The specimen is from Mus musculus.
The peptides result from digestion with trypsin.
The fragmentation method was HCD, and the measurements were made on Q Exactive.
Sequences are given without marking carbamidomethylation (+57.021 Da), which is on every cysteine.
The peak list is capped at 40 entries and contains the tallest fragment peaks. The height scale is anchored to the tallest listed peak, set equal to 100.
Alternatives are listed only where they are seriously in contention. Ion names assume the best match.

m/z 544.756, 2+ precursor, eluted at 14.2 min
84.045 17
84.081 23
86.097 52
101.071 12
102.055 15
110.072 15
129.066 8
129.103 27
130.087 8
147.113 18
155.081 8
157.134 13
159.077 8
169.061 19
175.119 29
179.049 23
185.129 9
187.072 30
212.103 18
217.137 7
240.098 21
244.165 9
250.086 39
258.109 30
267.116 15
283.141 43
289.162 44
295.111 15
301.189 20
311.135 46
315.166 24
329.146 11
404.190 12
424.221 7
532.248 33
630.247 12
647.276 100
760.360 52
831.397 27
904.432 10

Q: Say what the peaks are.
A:
647.276,y5
86.097,immonium L/I
760.360,y6
311.135,b4-H2O
289.162,y2
532.248,y4
187.072,b2
258.109,b3
175.119,y1
831.397,y7
240.098,b3-H2O
169.061,b2-H2O
84.045,immonium E-H2O
102.055,a1
157.134,internal AL-CO
404.190,y3
101.071,immonium Q
630.247,y5-NH3
329.146,b4
185.129,internal AL
159.077,a2
129.066,internal GA
424.221,b5-H2O

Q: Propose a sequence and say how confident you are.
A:
#1 EGAALDQDNR	confident